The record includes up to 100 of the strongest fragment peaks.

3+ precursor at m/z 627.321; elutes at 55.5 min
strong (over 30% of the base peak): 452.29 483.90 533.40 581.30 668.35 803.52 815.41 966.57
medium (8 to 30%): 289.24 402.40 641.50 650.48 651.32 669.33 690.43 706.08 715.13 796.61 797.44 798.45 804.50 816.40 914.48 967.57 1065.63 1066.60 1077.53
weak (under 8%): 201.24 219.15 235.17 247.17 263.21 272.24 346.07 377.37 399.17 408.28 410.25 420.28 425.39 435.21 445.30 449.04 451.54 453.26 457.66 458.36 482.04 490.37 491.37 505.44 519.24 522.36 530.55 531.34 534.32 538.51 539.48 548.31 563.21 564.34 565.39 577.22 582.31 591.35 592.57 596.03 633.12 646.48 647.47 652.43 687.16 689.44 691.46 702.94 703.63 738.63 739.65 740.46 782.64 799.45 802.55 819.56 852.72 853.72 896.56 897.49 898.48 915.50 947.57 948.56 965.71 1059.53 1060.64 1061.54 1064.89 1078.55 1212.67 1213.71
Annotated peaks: 289.24 -> y(2) +NR; 452.29 -> y(3) +Y; 581.30 -> y(4) +E; 668.35 -> y(5) +S; 815.41 -> y(6) +F; 408.28 -> y(6)^2+; 914.48 -> y(7) +V; 1077.53 -> y(8) +Y; 539.48 -> y(8)^2+; 596.03 -> y(9)^2+ +L; 548.31 -> b(3) +(+304.21)-DAG; 690.43 -> b(5) +AA; 803.52 -> b(6) +L; 402.40 -> b(6)^2+; 966.57 -> b(7) +Y; 483.90 -> b(7)^2+; 1065.63 -> b(8) +V; 533.40 -> b(8)^2+; 1212.67 -> b(9) +F; 650.48 -> b(10)^2+ +S; 715.13 -> b(11)^2+ +E; 796.61 -> b(12)^2+ +Y; 272.24 -> y(2)-NH3; 435.21 -> y(3)-NH3; 564.34 -> y(4)-NH3; 798.45 -> y(6)-NH3; 897.49 -> y(7)-NH3; 948.56 -> b(7)-H2O; 641.50 -> b(10)-H2O^2+; 706.08 -> b(11)-H2O^2+; 591.35 -> a(4); 453.26 -> y(3) iso1; 565.39 -> y(4)-NH3 iso1; 582.31 -> y(4) iso1; 669.33 -> y(5) iso1; 691.46 -> b(5) iso1; 799.45 -> y(6)-NH3 iso1; 804.50 -> b(6) iso1; 816.40 -> y(6) iso1; 898.48 -> y(7)-NH3 iso1; 915.50 -> y(7) iso1; 967.57 -> b(7) iso1; 1066.60 -> b(8) iso1; 1078.55 -> y(8) iso1; 1213.71 -> b(9) iso1
Candidate: (+304.21)-DAGAALYVFSEYNR
Estimated confidence: very strong
Lower-ranked matches: none in contention
PTMs: an iTRAQ 8-plex tag on the N-terminus
Calculated mass: 1878.9419 Da
Share of listed intensity explained: 86%
Backbone bonds with an ion: 9 of 13
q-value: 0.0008
Source protein: Zinc phosphodiesterase ELAC protein 2 (Elac2, A0A8I6AHK2)
Residues: 63-76

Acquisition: Species sampled: Rattus rattus. Experimental condition: material: INS-1E insulinoma cells; strain: INS-1E. The peptides come from proteins digested with trypsin. Instrument and fragmentation method: LTQ Orbitrap Velos, CID. Low-resolution MS/MS; allow 0.5 m/z on fragment masses.